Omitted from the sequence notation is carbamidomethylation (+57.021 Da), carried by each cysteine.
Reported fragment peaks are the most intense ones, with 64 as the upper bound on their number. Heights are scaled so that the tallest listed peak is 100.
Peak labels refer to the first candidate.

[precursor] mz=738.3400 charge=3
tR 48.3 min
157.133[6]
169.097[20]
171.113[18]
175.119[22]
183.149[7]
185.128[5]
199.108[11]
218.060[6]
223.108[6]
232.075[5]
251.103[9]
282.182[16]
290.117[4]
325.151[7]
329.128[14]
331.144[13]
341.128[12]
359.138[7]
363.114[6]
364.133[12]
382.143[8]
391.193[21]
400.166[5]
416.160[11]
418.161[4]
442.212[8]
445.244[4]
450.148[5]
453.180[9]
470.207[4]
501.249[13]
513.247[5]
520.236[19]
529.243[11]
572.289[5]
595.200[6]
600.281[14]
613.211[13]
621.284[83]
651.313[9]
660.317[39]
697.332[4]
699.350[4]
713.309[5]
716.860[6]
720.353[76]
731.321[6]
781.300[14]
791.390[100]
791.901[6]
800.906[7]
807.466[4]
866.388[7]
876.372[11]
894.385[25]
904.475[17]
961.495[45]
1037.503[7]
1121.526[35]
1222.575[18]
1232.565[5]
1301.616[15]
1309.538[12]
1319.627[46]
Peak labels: 175.119 (y1 +R), 391.193 (y3 +SE), 520.236 (y4 +E), 621.284 (y5 +T), 720.353 (y6 +V), 791.390 (y7 +A), 904.475 (y8 +L), 961.495 (y9 +G), 1121.526 (y10 +C), 1222.575 (y11 +T), 1319.627 (y12 +P), 660.317 (y12^2), 716.860 (y13^2 +L), 800.906 (y15^2 +PA), 251.103 (b2 +YS), 382.143 (b3 +M), 453.180 (b4 +A), 613.211 (b5 +C), 781.300 (b7 +PA), 894.385 (b8 +L), 1309.538 (b12), 1301.616 (y12-18), 651.313 (y12-18^2), 791.901 (y15-18^2), 364.133 (b3-18), 595.200 (b5-18), 876.372 (b8-18), 223.108 (a2), 866.388 (a8), 157.133 (internal AL-28), 169.097 (internal PA), 171.113 (internal GL), 185.128 (internal AL), 199.108 (internal PT), 218.060 (internal CG), 232.075 (internal AC), 282.182 (internal PAL), 290.117 (internal SMA), 329.128 (internal ACP), 331.144 (internal CGL), 341.128 (internal PTC-18), 359.138 (internal PTC), 363.114 (internal MAC), 400.166 (internal ACPA), 416.160 (internal PTCG), 442.212 (internal CPAL), 450.148 (internal SMAC), 529.243 (internal PTCGL), 600.281 (internal PTCGLA)
Peptide call: YSMACPALPTCGLAVTESER
Conf.: 99%
PTMs: only the fixed ones
Calculated mass: 2211.9963 Da
Error: +0.9 ppm
Intensity explained: 91%
Bonds covered: 16 of 19
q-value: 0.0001
Source protein: Sulfite reductase [ferredoxin] (sir, P72854)
Residues: 447-466
Precursor neutral mass: 2211.998 Da

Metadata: This sample is of Synechocystis sp. PCC 6803 substr. GT-I origin. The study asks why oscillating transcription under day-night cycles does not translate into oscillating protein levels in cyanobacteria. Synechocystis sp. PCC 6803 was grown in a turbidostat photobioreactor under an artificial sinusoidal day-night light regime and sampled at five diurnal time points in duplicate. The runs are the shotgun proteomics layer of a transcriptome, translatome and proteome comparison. Sample details: strain: PCC 6803 substrain GT-I; material: cells; medium: BG-11; setting: turbidostat photobioreactor, artificial day-night light regime, 7% CO2. The enzyme used for digestion was trypsin. MS instrument: Q Exactive HF | fragmentation: HCD.